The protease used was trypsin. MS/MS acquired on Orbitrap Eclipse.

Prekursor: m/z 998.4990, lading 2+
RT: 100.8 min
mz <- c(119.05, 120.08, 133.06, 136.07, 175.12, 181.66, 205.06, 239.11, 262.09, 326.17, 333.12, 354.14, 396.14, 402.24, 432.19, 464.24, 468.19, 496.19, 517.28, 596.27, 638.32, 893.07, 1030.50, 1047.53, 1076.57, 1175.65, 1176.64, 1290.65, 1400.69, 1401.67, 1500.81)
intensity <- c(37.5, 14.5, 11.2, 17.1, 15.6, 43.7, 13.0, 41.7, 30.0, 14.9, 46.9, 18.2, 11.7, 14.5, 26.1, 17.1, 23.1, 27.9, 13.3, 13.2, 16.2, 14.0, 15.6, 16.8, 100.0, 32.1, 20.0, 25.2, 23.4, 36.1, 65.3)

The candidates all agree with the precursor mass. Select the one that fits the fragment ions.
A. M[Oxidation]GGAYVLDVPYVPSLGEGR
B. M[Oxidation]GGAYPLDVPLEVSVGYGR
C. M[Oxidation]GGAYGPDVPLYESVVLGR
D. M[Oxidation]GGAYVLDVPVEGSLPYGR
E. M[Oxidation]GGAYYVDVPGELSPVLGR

M[Oxidation]GGAYPLDVPLEVSVGYGR, labeled B. Looking at matched b and y ions, we get 6 for A, 10 for B, 6 for C, 6 for D and 6 for E.

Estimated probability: 0.99
Peak identities:
ion	m/z
y10	1076.57
y14	1500.81
b4	333.12
y11	1175.65
b3	262.09
b5	496.19
b5-CH4SO	432.19
y12	1290.65
a5	468.19
Imm-Y	136.07
y6	638.32
y1	175.12
internal PLD	326.17
b2	205.06